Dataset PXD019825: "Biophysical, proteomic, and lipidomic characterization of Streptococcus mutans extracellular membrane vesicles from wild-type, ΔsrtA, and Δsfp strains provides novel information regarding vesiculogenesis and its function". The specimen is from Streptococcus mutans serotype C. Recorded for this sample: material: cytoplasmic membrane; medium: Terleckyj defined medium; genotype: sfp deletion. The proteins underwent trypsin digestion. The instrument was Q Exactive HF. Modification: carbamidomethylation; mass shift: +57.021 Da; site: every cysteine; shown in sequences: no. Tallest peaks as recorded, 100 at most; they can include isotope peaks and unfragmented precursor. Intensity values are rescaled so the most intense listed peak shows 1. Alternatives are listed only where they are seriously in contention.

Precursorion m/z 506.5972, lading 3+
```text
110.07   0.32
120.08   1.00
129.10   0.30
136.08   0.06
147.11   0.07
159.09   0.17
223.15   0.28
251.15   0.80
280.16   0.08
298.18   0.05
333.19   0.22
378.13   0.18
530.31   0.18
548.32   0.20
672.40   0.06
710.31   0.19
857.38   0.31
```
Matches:
#1 HLPISIFDDFWK	very strong
Mods: none
Molecular formula: C75H104N16O18
Calculated monoisotopic mass: 1516.7715 Da
Error: -1.1 ppm
Backbone bonds with an ion: 6 of 11
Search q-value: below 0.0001
Protein: NH(3)-dependent NAD(+) synthetase (nadE, Q8CWY4)
Location: 263-274
Fragment annotation:
Imm-H	110.07
Imm-F	120.08
y1-18	129.10
y1	147.11
Imm-W	159.09
a2	223.15
b2	251.15
int PIS-18	280.16
int PIS	298.18
y2	333.19
int FDD	378.13
b5-18	530.31
b5	548.32
y5	710.31
y6	857.38